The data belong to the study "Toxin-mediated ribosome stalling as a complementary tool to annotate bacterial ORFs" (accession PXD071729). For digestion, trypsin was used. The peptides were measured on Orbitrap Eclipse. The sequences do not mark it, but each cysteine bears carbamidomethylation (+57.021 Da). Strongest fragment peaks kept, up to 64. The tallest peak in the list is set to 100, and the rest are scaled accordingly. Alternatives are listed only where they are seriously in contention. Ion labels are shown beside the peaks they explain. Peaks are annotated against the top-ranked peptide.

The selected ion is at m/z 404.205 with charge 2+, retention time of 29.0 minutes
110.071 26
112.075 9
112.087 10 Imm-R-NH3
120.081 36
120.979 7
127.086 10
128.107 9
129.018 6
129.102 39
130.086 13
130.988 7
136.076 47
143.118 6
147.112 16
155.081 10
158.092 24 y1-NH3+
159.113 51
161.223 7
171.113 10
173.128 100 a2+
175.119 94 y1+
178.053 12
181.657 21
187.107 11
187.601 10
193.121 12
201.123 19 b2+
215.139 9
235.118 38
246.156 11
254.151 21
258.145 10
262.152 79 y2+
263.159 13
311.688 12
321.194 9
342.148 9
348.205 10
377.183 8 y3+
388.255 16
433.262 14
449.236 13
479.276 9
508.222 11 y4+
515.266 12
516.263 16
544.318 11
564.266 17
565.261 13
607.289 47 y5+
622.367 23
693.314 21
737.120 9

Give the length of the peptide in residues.
A total of 7 residues.

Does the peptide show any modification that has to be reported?
No, none.

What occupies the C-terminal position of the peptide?
Arginine (R)

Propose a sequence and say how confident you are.
TVVMDSR (confidence 98%)

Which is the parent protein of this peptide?
L,D-transpeptidase 1 (ldtA, O53638), residues 172 to 178.